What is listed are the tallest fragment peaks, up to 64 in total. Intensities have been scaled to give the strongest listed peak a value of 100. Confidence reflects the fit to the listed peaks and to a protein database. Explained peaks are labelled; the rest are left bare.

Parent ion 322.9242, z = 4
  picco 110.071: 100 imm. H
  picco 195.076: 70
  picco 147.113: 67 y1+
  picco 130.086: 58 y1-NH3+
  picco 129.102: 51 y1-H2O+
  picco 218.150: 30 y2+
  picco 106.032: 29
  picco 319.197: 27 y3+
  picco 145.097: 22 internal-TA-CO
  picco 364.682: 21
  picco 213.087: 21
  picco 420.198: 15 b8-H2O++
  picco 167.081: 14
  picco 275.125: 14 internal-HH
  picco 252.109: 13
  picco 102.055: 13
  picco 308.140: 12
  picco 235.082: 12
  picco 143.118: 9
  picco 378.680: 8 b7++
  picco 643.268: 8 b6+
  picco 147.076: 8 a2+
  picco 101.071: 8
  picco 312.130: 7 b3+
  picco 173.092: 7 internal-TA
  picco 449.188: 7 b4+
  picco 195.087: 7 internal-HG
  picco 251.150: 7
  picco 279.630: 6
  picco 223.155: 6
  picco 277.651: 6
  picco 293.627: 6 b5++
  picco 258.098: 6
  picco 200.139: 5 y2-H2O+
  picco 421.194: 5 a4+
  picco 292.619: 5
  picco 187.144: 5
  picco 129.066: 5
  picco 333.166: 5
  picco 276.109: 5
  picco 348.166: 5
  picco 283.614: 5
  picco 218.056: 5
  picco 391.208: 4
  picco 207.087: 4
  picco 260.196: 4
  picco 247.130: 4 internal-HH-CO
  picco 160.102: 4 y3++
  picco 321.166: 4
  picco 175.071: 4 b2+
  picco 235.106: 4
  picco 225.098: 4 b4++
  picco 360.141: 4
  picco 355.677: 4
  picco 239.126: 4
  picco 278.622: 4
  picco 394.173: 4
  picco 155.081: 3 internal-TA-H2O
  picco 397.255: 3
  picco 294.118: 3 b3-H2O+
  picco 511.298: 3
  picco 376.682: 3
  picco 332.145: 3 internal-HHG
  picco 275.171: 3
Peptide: SSHHHGLTITAK
Confidence in the match: confident
Formula: C55H89N19O17
Monoisotopic mass: 1287.6684 Da
Explained intensity: 58%
Backbone bonds with an ion: 9 of 11
From protein: Protein AMBP (Ambp, Q07456)
Location: 137-148
Taxon: Mus musculus
Residues whose order the peaks leave open: T8-I9

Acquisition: The analysed material came from Mus musculus. The study used heparin affinity proteomics to identify heparin-binding proteins in pancreas and plasma of normal mice and mice with caerulein-induced acute pancreatitis. This dataset covers the heparin-bound fraction of plasma from normal mice and mice with acute pancreatitis. Recorded for this sample: strain: CD1; material: plasma; extract: heparin-bound fraction; health: normal pancreas. The digest was prepared with trypsin. Acquisition was done on Q Exactive.